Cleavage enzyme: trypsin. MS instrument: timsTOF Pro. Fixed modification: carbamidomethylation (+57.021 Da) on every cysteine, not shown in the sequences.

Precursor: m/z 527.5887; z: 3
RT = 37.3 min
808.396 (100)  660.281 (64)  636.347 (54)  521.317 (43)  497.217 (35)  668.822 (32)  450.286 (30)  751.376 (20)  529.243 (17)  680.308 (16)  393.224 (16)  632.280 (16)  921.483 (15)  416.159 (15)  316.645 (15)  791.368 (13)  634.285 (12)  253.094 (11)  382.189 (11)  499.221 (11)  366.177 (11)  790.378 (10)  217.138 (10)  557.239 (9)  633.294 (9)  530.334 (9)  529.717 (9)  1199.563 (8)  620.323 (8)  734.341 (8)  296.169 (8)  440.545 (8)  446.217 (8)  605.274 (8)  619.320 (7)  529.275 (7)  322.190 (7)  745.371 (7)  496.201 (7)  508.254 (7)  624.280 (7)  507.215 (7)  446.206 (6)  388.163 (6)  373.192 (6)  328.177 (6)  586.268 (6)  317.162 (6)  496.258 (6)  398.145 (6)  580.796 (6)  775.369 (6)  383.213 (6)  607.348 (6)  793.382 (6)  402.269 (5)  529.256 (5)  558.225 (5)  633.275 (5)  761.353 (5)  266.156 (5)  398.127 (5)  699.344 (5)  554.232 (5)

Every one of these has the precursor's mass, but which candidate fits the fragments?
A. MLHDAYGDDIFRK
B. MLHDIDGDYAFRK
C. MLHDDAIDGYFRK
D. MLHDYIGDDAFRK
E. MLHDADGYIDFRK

Option D: MLHDYIGDDAFRK. b and y ions matched in the spectrum: 5 for A, 6 for B, 5 for C, 11 for D and 5 for E.

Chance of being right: 99%
Fragment assignments: 217.14 a2 | 253.09 int HD | 366.18 int LHD | 382.19 b3 | 416.16 int HDY | 446.22 y11^3 | 450.29 y3 | 497.22 b4 | 521.32 y4 | 529.24 int LHDY | 557.24 b10-H2O^2 | 619.32 y5-NH3 | 636.35 y5 | 660.28 b5 | 668.82 y11^2 | 734.34 y6-NH3 | 751.38 y6 | 790.38 y7-H2O | 791.37 y7-NH3 | 808.40 y7 | 921.48 y8 | 1199.56 y10